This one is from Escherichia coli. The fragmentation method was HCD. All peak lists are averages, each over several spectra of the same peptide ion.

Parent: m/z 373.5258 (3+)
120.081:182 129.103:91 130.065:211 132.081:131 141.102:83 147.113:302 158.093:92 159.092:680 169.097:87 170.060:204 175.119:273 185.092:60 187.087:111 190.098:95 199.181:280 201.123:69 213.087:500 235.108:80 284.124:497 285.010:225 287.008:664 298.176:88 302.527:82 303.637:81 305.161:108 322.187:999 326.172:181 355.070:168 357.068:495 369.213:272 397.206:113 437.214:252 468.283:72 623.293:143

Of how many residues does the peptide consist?
9 residues in total.

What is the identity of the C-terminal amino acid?
R, that is, arginine.

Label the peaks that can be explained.
  175.119 y1 +R
  322.187 y2 +F
  437.214 y3 +D
  623.293 y4 +W
  169.097 b2 +AP
  284.124 b3 +D
  397.206 b4 +I
  158.093 y1-NH3
  305.161 y2-NH3
  303.637 y4-NH3++
  141.102 a2
  369.213 a4
  185.092 int. PD-CO
  213.087 int. PD
  326.172 int. PDI
  120.081 immonium F
  159.092 immonium W

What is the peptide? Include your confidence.
APDIVWDFR
Chance of being right: 99%
Lower-ranked matches: none close

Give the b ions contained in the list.
b2, b3 and b4.

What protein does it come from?
Glutamate decarboxylase alpha (gadA, P69908), residues 255 to 263; the same sequence is also encoded elsewhere (other genes: 1).

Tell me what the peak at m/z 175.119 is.
At m/z 175.119 the ion is y1, which denotes the last residue (R), charge 1+.